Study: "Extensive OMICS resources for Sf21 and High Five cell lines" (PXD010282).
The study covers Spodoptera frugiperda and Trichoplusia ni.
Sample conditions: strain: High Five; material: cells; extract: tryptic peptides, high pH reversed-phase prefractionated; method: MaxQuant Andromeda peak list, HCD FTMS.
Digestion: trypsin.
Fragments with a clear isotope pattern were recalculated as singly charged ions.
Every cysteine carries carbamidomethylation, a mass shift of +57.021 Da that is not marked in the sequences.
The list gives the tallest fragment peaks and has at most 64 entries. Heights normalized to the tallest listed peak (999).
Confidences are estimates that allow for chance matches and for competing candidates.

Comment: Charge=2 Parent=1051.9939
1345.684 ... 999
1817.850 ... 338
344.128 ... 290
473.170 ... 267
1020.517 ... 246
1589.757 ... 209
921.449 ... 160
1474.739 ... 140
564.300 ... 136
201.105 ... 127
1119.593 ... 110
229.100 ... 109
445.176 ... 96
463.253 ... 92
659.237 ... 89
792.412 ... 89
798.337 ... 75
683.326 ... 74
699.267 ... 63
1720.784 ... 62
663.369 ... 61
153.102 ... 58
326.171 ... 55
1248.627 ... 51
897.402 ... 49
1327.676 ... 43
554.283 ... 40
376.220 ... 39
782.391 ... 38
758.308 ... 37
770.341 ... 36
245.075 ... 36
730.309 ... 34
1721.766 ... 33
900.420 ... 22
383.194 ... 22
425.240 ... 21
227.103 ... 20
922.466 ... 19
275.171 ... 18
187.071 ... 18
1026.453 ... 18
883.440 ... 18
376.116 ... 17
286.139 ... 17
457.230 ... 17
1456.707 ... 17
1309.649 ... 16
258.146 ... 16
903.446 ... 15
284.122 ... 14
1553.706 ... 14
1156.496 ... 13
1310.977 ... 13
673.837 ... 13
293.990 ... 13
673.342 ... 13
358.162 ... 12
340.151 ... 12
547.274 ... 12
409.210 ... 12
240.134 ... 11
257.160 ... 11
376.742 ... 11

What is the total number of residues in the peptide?
The peptide has 19 residues.

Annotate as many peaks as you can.
275.171 (y2), 376.220 (y3), 463.253 (y4), 564.300 (y5), 663.369 (y6), 792.412 (y7), 921.449 (y8), 1020.517 (y9), 1119.593 (y10), 1248.627 (y11), 1345.684 (y12), 673.342 (y12(2+)), 1474.739 (y13), 1589.757 (y14), 1720.784 (y15), 1817.850 (y16), 187.071 (b2), 286.139 (b3), 383.194 (b4), 758.308 (b7), 257.160 (y2-18), 547.274 (y5-17), 903.446 (y8-18), 1327.676 (y12-18), 1456.707 (y13-18), 900.420 (y16-18(2+)), 258.146 (a3), 730.309 (a7), 201.105 (int(PM-28)), 227.103 (int(EP)), 229.100 (int(PM)), 245.075 (int(DE)), 326.171 (int(PEV)), 340.151 (int(VEE-18)), 344.128 (int(PMD)), 358.162 (int(VEE)), 376.116 (int(MDE)), 425.240 (int(PEVV)), 457.230 (int(EVVE)), 473.170 (int(PMDE)), 554.283 (int(PEVVE)), 683.326 (int(PEVVEE)), 699.267 (int(PMDEPE))

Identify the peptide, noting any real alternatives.
ADVPMDEPEVVEEVTSTQK
Certainty: 0.99

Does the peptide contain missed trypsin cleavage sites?
The peptide contains none.

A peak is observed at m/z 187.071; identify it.
The ion at m/z 187.071 is b2, corresponding to the first 2 residues (AD), charge 1+.

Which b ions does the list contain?
b2, b3, b4 and b7.

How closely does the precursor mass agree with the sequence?
The theoretical value, m/z 1051.9935, yields a relative error of +0.3 ppm.